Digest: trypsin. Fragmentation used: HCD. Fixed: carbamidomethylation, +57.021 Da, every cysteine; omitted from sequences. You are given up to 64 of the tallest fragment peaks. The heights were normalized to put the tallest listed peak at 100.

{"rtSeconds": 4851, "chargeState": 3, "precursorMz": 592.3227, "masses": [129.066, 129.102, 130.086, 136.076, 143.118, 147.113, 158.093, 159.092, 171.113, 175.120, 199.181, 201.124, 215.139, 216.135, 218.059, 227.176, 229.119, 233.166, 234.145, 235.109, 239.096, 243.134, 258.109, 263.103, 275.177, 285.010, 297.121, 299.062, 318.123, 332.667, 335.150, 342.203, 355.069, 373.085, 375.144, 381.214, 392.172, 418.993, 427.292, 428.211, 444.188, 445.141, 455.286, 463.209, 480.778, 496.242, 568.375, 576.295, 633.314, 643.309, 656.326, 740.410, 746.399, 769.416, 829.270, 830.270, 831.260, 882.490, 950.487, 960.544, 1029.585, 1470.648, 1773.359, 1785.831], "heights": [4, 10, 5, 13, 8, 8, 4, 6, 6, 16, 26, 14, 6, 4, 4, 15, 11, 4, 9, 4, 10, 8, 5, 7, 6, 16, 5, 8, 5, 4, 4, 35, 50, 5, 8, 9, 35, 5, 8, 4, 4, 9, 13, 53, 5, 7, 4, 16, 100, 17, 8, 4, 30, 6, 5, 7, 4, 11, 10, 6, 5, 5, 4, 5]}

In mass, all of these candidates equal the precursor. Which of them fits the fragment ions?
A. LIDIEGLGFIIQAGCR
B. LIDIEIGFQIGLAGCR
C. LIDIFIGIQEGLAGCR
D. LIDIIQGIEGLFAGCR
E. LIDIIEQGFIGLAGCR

Answer: E
Count of matched b and y ions: 7 for A, 10 for B, 9 for C, 8 for D and 13 for E.

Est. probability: 99%
Matched peaks:
129.066 int AG
143.118 int IG-CO
158.093 y1-NH3
171.113 int IG
175.120 y1
199.181 a2
201.124 int ID-CO
215.139 int IE-CO
218.059 int GC
227.176 b2
229.119 int ID
243.134 int IE
258.109 int EQ
318.123 y2-NH3
335.150 y2
342.203 b3
375.144 y3-NH3
392.172 y3
427.292 a4
428.211 int IEQG
455.286 b4
463.209 y4
568.375 b5
576.295 y5
633.314 y6
746.399 y7
882.490 b8
950.487 y9